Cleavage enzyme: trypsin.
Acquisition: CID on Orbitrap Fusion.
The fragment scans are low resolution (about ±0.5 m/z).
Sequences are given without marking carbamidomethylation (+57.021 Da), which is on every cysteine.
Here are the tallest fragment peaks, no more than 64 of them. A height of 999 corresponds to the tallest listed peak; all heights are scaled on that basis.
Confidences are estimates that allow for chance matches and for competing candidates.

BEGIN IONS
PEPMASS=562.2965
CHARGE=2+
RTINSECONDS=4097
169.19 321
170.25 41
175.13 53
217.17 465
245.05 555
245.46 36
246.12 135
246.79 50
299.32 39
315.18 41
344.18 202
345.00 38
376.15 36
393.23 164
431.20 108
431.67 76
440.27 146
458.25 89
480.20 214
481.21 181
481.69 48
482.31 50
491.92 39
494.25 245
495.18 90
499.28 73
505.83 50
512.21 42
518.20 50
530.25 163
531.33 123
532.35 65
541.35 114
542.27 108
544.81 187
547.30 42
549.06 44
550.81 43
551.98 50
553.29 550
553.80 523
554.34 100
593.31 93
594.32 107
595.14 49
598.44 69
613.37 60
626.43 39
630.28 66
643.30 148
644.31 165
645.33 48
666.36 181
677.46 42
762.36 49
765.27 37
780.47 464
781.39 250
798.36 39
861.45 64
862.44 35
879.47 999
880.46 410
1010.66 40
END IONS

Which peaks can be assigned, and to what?
175.13: y1 +R, 246.12: y2 +A, 393.23: y3 +F, 494.25: y4 +T, 666.36: y6 +TA, 780.47: y7 +N, 879.47: y8 +V, 505.83: y9++ +M, 245.05: b2 +LM, 344.18: b3 +V, 458.25: b4 +N, 630.28: b6 +TA, 376.15: y3-NH3, 547.30: y5-H2O, 762.36: y7-H2O, 431.20: y8-H2O++, 440.27: b4-H2O, 541.35: b5-H2O, 613.37: b6-NH3, 217.17: a2, 553.29: precursor-H2O++, 495.18: y4 isotope, 781.39: y7 isotope, 880.46: y8 isotope

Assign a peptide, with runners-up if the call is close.
LMVNTATFAR 99%

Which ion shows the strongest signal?
The peak at m/z 879.47 is y8: the last 8 residues (VNTATFAR), charge 1+.

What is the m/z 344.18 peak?
m/z: 344.18 | Ion: b3 | Description: the first 3 residues (LMV), charge 1+